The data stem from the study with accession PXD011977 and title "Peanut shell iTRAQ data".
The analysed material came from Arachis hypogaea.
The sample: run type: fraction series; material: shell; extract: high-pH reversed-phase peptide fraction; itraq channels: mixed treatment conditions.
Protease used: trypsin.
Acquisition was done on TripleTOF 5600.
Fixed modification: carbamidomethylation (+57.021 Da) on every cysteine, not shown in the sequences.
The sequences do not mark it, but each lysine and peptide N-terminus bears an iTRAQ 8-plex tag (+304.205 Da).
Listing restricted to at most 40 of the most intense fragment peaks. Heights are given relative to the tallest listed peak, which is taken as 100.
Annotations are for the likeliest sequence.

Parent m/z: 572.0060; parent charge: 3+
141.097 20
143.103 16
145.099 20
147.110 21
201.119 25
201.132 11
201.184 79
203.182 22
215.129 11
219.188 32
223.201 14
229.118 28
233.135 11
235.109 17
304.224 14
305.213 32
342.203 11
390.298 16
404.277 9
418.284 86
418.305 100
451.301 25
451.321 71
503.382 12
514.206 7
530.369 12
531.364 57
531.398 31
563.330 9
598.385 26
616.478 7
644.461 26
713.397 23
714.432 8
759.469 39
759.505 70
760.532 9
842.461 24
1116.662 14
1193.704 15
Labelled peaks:
y1 +K: 451.32
y2 +F: 598.39
y4 +ED: 842.46
b1 +L: 418.31
b3 +IL: 644.46
b4 +D: 759.51
b7 +IED: 1116.66
a1: 390.30
a2: 503.38
a3: 616.48
int ILD: 342.20
intact tag: 305.21
Call: LILDIEDFK [99%]
Modified residues: only the fixed ones
Chemical formula: C66[13C]14H132N16[15N]2O22
Calculated monoisotopic mass: 1713.0174 Da
Precursor mass error: -12.4 ppm
Explained intensity: 38%
Precursor neutral mass: 1712.996 Da
Order taken from the database: E6-D7